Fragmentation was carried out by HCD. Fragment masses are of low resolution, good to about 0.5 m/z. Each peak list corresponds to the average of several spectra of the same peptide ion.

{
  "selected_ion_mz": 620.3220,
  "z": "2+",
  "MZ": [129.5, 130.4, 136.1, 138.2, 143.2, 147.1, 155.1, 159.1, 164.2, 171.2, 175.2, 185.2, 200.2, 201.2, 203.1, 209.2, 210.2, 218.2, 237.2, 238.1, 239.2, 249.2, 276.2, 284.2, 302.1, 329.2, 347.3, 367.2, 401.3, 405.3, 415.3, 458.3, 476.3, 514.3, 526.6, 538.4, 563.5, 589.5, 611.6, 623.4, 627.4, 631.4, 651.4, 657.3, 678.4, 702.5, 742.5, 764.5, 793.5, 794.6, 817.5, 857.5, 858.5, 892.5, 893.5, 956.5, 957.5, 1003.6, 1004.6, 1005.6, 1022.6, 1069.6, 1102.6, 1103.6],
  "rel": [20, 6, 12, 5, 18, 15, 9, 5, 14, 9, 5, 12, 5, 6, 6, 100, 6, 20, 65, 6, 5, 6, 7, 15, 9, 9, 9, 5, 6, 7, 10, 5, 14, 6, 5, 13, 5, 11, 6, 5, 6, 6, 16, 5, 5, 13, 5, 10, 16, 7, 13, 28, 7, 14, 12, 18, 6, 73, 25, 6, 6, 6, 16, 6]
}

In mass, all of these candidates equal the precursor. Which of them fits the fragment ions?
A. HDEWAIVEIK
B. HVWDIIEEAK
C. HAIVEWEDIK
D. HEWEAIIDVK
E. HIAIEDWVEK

Choice B, HVWDIIEEAK. Count the b and y ions that match: 3 for A, 15 for B, 3 for C, 3 for D and 3 for E.

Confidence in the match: 99%
Peaks accounted for: a2 (209.2); y8 (1003.6); b2 (237.2); y2 (218.2); b5 (651.4); y9 (1102.6); y1 (147.1); y4 (476.3); b4 (538.4); y7 (817.5); y6 (702.5); b7 (893.5); y5 (589.5); b6 (764.5); y3 (347.3); y3-H2O (329.2); b3-H2O (405.3); b8 (1022.6); y9 isotope (1103.6); y2-NH3 (201.2); immonium W (159.1); y2-H2O (200.2); y4-H2O (458.3); a5 (623.4)